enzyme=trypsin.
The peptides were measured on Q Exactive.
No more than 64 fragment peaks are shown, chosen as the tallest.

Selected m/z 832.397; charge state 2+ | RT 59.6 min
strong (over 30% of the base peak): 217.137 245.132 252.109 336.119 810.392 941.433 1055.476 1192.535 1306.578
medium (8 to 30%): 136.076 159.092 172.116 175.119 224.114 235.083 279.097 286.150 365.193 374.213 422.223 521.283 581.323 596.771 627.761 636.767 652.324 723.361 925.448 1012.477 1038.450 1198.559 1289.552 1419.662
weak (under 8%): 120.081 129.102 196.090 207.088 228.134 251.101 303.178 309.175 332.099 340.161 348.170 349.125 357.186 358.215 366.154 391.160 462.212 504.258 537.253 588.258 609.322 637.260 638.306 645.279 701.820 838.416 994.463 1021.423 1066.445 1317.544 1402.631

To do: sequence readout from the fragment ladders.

Charge 2+ and m/z 832.397 put the neutral mass of the precursor at 1662.779 Da.

y ions in order from the C-terminus, measured from water plus a proton (19.018):
y1 175.119: +156.101 = R
y2 303.178: +128.059 = Q
y3 374.213: +71.035 = A
y4 521.283: +147.070 = F
y5 652.324: +131.041 = M
y7 810.392: +158.068 = maybe A + S, or G + T; order not shown
y9 1055.476: +245.084 = maybe M + N; order not shown
y10 1192.535: +137.059 = H
y11 1306.578: +114.043 = N
y12 1419.662: +113.084 = L/I
Step from the last y ion to MH+: 244.12 = maybe F + P, or L/I + M; order not shown

b series (read from the N-terminus; start 1.007, a proton):
b2 245.132: +244.125 = maybe F + P, or L/I + M; order not shown
b3 358.215: +113.083 = L/I
b5 609.322: +251.107 = maybe H + N; order not shown
b6 723.361: +114.039 = N
b8 941.433: +218.072 = maybe A + M(+15.99), or M + S; order not shown
b9 1012.477: +71.044 = A

Joining the ladders at b 723.361 and y 810.392: 131.04 = M
Joining the ladders at b 941.433 and y 810.392: 87.03 = S

What the steps support is {244.125}LNHNMSAMFAQR; they leave the rest open. L = Leu or Ile.

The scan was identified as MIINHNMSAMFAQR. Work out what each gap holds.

244.125: MI, 244.125 by calculation
The peptide's calculated mass is 1662.779 Da.

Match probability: 0.99
Matched peaks: y(1) +R = 175.119; y(2) +Q = 303.178; y(3) +A = 374.213; y(4) +F = 521.283; y(5) +M = 652.324; y(7) +SA = 810.392; y(9) +NM = 1055.476; y(10) +H = 1192.535; y(10)++ = 596.771; y(11) +N = 1306.578; y(12) +I = 1419.662; b(2) +MI = 245.132; b(3) +I = 358.215; b(5) +NH = 609.322; b(6) +N = 723.361; b(8) +MS = 941.433; b(9) +A = 1012.477; y(2)-NH3 = 286.150; y(3)-NH3 = 357.186; y(4)-NH3 = 504.258; y(9)-NH3 = 1038.450; y(10)-NH3++ = 588.258; y(11)-NH3 = 1289.552; y(11)-NH3++ = 645.279; y(12)-NH3 = 1402.631; y(12)-NH3++ = 701.820; b(8)-H2O++ = 462.212; b(9)-H2O = 994.463; a(2) = 217.137; a(5) = 581.323; int NH-CO = 224.114; int IN = 228.134; int NH = 252.109; int INH = 365.193; int NHN = 366.154; Imm-F = 120.081
Probable co-eluting peptide: YDGMWSSSLTDSTSK/2 at m/z 832.86, with b(2) = 279.097; b(3) = 336.119; y(4) = 422.223; y(5) = 537.253; y(8) = 838.416; y(9) = 925.448; y(11) = 1198.559